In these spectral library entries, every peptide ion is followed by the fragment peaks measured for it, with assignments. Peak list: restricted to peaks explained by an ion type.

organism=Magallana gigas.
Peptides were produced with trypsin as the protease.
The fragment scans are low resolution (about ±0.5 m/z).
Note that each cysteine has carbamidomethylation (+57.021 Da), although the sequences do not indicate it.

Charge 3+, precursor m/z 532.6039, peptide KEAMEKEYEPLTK
{241.3, 6} = b2-NH3; {423.9, 9} = b7 2+; {458.4, 29} = y4; {459.4, 8} = y4 iso1; {504.5, 8} = y8 2+;
{505.2, 8} = b8 2+; {526.9, 57} = precursor-H2O 3+; {572.3, 9} = b5-NH3; {587.4, 9} = y5; {589.3, 11} = b5;
{670.1, 38} = y11 2+; {675.1, 6} = b11 2+; {700.4, 8} = b6-NH3; {716.6, 12} = b12-H2O 2+; {717.6, 16} = b6;
{718.5, 7} = b6 iso1; {725.7, 30} = b12 2+ or y12-H2O 2+; {734.6, 100} = y12 2+; {750.5, 23} = y6; {751.5, 12} = y6 iso1;
{879.5, 12} = y7; {880.5, 7} = y7 iso1
P(correct): 99%